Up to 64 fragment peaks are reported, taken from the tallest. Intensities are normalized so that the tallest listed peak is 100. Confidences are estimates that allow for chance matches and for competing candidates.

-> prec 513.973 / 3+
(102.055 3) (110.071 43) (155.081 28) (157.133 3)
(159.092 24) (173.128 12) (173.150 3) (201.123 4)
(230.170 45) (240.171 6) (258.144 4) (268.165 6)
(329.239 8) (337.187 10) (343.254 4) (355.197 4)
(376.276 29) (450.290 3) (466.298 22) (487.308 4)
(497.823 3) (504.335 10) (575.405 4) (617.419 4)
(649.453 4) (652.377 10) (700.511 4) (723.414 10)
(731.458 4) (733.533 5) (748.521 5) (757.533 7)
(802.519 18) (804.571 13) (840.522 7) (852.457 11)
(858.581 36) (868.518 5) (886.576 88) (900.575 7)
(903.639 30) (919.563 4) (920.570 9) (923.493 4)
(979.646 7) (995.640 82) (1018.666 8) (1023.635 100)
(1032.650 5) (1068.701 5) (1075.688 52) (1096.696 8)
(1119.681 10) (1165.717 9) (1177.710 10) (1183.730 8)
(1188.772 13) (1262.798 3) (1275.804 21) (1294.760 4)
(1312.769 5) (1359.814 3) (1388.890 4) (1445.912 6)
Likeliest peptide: [TMT6plex]-VHWAEALQK[TMT6plex] (almost certain, 99%)
Molecular formula: C66[13C]8H116N16[15N]2O17
Matched intensity: 24%
Source protein: B box and SPRY domain-containing protein (BSPRY, Q5W0U4)
Position in protein: 148-156
Taxon: Homo sapiens
Order not fixed by the main ion series: none
Interpreted peaks: 102.055 imm E | 110.071 imm H | 159.092 imm W | 230.170 cleaved tag | 329.239 b1 | 376.276 y1 | 466.298 b2 | 487.308 y2-17 | 504.335 y2 | 617.419 y3 | 652.377 b3 | 723.414 b4 | 852.457 b5 | 923.493 b6

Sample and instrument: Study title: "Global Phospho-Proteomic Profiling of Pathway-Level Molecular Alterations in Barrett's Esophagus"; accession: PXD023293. Source species: Homo sapiens. Protease used: trypsin. The measurements were made on Q Exactive HF-X. Multiply charged fragments may be listed at their singly charged m/z, since the data were charge-deconvoluted.